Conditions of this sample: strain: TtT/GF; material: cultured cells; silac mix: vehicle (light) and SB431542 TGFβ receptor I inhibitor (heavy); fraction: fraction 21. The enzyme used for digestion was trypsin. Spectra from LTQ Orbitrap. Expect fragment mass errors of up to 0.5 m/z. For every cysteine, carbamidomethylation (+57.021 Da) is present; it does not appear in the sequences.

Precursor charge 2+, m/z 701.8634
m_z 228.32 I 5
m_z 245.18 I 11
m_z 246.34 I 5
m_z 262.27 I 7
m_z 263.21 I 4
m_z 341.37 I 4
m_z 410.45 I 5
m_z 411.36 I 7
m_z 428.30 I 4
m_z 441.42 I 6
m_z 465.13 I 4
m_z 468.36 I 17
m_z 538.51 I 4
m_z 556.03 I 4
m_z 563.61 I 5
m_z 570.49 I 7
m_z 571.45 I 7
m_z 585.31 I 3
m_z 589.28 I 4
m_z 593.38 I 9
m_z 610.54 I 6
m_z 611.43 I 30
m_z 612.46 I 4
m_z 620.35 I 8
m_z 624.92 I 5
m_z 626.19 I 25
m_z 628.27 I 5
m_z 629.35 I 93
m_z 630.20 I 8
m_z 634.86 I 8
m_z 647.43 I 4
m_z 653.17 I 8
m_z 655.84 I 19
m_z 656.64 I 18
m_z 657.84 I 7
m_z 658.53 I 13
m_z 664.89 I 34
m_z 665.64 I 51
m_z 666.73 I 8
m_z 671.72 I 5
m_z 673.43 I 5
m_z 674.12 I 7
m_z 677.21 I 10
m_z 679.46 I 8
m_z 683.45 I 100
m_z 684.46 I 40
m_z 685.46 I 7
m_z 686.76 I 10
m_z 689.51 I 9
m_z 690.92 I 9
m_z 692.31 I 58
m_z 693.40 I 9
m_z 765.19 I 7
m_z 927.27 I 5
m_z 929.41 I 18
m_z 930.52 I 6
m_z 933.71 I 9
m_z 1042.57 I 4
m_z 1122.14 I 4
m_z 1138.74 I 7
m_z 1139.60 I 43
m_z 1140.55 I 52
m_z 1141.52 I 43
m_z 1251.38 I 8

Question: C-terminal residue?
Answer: K = lysine.

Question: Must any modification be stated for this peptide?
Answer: Yes, this peptide carries a heavy SILAC label on K1 and a heavy SILAC label on K12.

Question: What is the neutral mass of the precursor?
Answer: By the relation M = (m/z − 1.00728) × 2, M is 1401.712 Da.

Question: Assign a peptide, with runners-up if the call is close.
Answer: {"K[+6.0201]QPNPGGELCYK[+6.0201]": "confident"}

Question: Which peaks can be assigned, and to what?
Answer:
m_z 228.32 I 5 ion ?
m_z 245.18 I 11 ion b(2)-H2O
m_z 246.34 I 5 ion ?
m_z 262.27 I 7 ion ?
m_z 263.21 I 4 ion ?
m_z 341.37 I 4 ion ?
m_z 410.45 I 5 ion ?
m_z 411.36 I 7 ion ?
m_z 428.30 I 4 ion ?
m_z 441.42 I 6 ion ?
m_z 465.13 I 4 ion ?
m_z 468.36 I 17 ion ?
m_z 538.51 I 4 ion ?
m_z 556.03 I 4 ion ?
m_z 563.61 I 5 ion ?
m_z 570.49 I 7 ion ?
m_z 571.45 I 7 ion ?
m_z 585.31 I 3 ion ?
m_z 589.28 I 4 ion y(4)
m_z 593.38 I 9 ion ?
m_z 610.54 I 6 ion b(6)-H2O
m_z 611.43 I 30 ion ?
m_z 612.46 I 4 ion ?
m_z 620.35 I 8 ion ?
m_z 624.92 I 5 ion ?
m_z 626.19 I 25 ion ?
m_z 628.27 I 5 ion b(6)
m_z 629.35 I 93 ion ?
m_z 630.20 I 8 ion ?
m_z 634.86 I 8 ion y(11)^2
m_z 647.43 I 4 ion ?
m_z 653.17 I 8 ion ?
m_z 655.84 I 19 ion ?
m_z 656.64 I 18 ion ?
m_z 657.84 I 7 ion ?
m_z 658.53 I 13 ion ?
m_z 664.89 I 34 ion ?
m_z 665.64 I 51 ion ?
m_z 666.73 I 8 ion ?
m_z 671.72 I 5 ion ?
m_z 673.43 I 5 ion ?
m_z 674.12 I 7 ion ?
m_z 677.21 I 10 ion ?
m_z 679.46 I 8 ion ?
m_z 683.45 I 100 ion ?
m_z 684.46 I 40 ion ?
m_z 685.46 I 7 ion ?
m_z 686.76 I 10 ion ?
m_z 689.51 I 9 ion ?
m_z 690.92 I 9 ion ?
m_z 692.31 I 58 ion ?
m_z 693.40 I 9 ion ?
m_z 765.19 I 7 ion ?
m_z 927.27 I 5 ion ?
m_z 929.41 I 18 ion y(8)
m_z 930.52 I 6 ion y(8) 13C
m_z 933.71 I 9 ion ?
m_z 1042.57 I 4 ion ?
m_z 1122.14 I 4 ion ?
m_z 1138.74 I 7 ion ?
m_z 1139.60 I 43 ion ?
m_z 1140.55 I 52 ion y(10)
m_z 1141.52 I 43 ion y(10) 13C
m_z 1251.38 I 8 ion ?

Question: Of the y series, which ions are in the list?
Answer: y4, y8, y10 and y11.

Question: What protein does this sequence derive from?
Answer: Tubulin--tyrosine ligase-like protein 12 (Ttll12, Q3UDE2), residues 84 to 95.